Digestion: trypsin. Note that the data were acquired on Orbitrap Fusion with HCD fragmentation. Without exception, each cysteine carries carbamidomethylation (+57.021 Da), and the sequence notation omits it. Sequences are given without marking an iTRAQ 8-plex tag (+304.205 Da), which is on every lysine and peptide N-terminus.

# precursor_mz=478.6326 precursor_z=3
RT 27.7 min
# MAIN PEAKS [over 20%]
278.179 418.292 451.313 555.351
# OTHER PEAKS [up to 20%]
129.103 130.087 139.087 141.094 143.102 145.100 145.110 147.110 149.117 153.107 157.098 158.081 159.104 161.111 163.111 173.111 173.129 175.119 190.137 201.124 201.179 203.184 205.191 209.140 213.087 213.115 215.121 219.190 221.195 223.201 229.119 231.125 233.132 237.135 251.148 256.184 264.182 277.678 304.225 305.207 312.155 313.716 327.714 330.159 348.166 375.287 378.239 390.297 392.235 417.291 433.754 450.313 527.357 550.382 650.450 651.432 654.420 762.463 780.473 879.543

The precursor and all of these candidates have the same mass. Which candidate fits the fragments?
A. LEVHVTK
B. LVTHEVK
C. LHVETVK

Answer: C
b and y ions matched in the spectrum: 4 for A, 4 for B and 11 for C.

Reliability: 0.98
Assigned peaks:
173.129	int TV-CO
201.124	int TV
209.140	int HV-CO
229.119	int VE
237.135	int HV
278.179	b2++
327.714	b3++
390.297	a1
392.235	b4++
418.292	b1
433.754	b5-H2O++
451.313	y1
527.357	a2
550.382	y2
555.351	b2
651.432	y3
654.420	b3
762.463	y4-H2O
780.473	y4
879.543	y5